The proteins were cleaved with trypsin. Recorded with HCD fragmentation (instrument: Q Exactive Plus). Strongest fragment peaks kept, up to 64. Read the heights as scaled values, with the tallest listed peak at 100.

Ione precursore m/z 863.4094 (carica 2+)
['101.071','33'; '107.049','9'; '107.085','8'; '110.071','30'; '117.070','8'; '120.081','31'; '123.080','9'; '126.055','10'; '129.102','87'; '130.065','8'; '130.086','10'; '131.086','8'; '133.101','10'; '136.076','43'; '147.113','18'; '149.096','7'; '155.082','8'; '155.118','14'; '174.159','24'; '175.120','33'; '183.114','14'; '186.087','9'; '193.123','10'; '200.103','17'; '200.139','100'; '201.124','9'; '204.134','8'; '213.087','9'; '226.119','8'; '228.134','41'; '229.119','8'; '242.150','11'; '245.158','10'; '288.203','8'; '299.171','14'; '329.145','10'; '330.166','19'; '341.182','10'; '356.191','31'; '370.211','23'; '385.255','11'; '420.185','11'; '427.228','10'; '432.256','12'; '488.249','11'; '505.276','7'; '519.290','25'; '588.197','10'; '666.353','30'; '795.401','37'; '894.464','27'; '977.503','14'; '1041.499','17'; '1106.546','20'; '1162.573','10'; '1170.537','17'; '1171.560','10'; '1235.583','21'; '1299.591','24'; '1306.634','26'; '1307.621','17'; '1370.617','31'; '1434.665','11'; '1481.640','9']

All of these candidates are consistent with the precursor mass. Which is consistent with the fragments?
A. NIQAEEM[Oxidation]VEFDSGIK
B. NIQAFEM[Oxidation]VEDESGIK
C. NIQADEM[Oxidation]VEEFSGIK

It is A, NIQAEEM[Oxidation]VEFDSGIK. Matched ions (b and y): 11 for A, 6 for B and 6 for C.

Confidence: 0.90
Ion assignments:
ion	m/z
y1	147.113
y6	666.353
y7	795.401
y8	894.464
y9	1041.499
y10	1170.537
y11	1299.591
y12	1370.617
b2	228.134
b3	356.191
b4	427.228
y1-H2O	129.102
y1-NH3	130.086
y10-CH4SO	1106.546
y11-CH4SO	1235.583
y13-NH3	1481.640
a2	200.139
int(QAE)	329.145
Imm-Q	101.071
Imm-F	120.081